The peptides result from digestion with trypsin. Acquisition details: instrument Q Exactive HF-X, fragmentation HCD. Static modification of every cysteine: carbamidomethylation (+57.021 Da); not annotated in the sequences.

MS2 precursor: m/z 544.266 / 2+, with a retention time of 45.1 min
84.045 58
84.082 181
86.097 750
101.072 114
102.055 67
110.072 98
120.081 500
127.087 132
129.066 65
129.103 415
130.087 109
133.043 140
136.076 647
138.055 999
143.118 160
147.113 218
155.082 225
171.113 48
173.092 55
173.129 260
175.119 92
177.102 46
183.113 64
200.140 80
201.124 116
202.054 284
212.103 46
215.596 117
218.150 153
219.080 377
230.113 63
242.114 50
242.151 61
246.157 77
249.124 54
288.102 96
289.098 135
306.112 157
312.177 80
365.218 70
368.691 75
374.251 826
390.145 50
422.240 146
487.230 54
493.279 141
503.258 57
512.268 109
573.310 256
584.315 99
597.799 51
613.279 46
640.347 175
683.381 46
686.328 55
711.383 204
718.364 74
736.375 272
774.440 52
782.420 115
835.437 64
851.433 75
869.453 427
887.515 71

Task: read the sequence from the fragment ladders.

For the precursor at m/z 544.266 in charge state 2+, the neutral mass is 1086.517 Da.

y ions read from the C-terminal end; the starting point is water plus a proton (19.018):
y1 147.113: +128.095 = K
y2 218.150: +71.037 = A
y3 365.218: +147.068 = F
y4 422.240: +57.022 = G
y5 493.279: +71.039 = A
y6 640.347: +147.068 = F
y7 711.383: +71.036 = A
y8 782.420: +71.037 = A
y9 869.453: +87.033 = S
What is left from the last y ion to MH+: 218.07 = possibly A + M(+15.99), or M + S

b series (read from the N-terminus; start 1.007, a proton):
b2 219.080: +218.073 = possibly A + M(+15.99), or M + S
b3 306.112: +87.032 = S

From these steps alone: <218.073>SAAFAGFAK.

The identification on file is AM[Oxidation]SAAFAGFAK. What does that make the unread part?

218.073: AM[Oxidation], 218.073 by calculation
The whole peptide comes to 1086.517 Da, against 1086.517 measured.

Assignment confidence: 0.99
Peak labels:
| m/z | ion |
|---|---|
| 84.082 | immonium K-NH3 |
| 120.081 | immonium F |
| 129.103 | y1-H2O |
| 130.087 | y1-NH3 |
| 147.113 | y1 |
| 155.082 | b2-CH4SO |
| 200.140 | y2-H2O |
| 201.124 | y2-NH3 |
| 212.103 | SAA-H2O internal |
| 218.150 | y2 |
| 219.080 | b2 |
| 230.113 | SAA internal |
| 242.114 | b3-CH4SO |
| 288.102 | b3-H2O |
| 306.112 | b3 |
| 365.218 | y3 |
| 422.240 | y4 |
| 493.279 | y5 |
| 512.268 | parent-CH4SO²⁺ |
| 640.347 | y6 |
| 711.383 | y7 |
| 782.420 | y8 |
| 869.453 | y9 |